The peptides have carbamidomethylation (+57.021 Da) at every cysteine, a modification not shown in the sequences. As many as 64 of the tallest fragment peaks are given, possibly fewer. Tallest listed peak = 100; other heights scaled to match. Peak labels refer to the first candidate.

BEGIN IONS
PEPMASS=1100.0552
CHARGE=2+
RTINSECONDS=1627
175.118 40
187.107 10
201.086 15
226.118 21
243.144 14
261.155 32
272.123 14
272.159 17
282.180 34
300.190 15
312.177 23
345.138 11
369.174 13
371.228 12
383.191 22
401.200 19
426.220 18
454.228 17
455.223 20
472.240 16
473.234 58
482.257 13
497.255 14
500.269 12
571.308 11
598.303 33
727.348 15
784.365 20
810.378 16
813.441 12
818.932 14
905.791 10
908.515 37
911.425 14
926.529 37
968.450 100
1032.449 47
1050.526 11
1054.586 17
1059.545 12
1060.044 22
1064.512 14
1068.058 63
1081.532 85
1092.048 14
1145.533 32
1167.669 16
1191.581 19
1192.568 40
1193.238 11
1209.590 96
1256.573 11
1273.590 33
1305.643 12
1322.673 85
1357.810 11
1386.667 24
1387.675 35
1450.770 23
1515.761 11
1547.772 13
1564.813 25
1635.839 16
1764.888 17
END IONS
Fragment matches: 175.118 [y(1)], 312.177 [y(2)], 426.220 [y(3)], 497.255 [y(4)], 598.303 [y(5)], 727.348 [y(6)], 1032.449 [y(9)], 1145.533 [y(10)], 1273.590 [y(11)], 1386.667 [y(12)], 1050.526 [y(19)²⁺], 187.107 [b(2)], 300.190 [b(3)], 371.228 [b(4)], 500.269 [b(5)], 571.308 [b(6)], 813.441 [b(8)], 926.529 [b(9)], 1054.586 [b(10)], 1167.669 [b(11)], 810.378 [y(7)-CH4SO], 911.425 [y(8)-CH4SO], 968.450 [y(9)-CH4SO], 1081.532 [y(10)-CH4SO], 1209.590 [y(11)-CH4SO], 1256.573 [y(11)-NH3], 1322.673 [y(12)-CH4SO], 1450.770 [y(13)-CH4SO], 1564.813 [y(14)-CH4SO], 1764.888 [y(16)-CH4SO], 282.180 [b(3)-H2O], 482.257 [b(5)-H2O], 908.515 [b(9)-H2O], 1068.058 [prec-CH4SO²⁺], 272.123 [int. AEA], 272.159 [int. SLA], 401.200 [int. SLAE], 1387.675 [y(12) 13C]
Best hit: VSLAEANKLQLGTM[Oxidation]ETANHR (secure, 99%)
Modifications: oxidation on M14
Chemical formula: C91H155N29O32S
Calculated monoisotopic mass: 2198.1114 Da
Intensity explained: 70%
Bonds covered: 16 of 19
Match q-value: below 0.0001
Protein: 4-deoxy-L-threo-5-hexosulose-uronate ketol-isomerase (kduI, A5FBZ2)
Residues: 143-162
Neutral mass: 2198.096 Da
Order taken from the database: N7-K8, G12-M14

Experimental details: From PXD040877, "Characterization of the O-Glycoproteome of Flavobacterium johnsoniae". Organism(s): Flavobacterium johnsoniae UW101. Proteolytic enzyme: trypsin. The instrument was Orbitrap Fusion Lumos.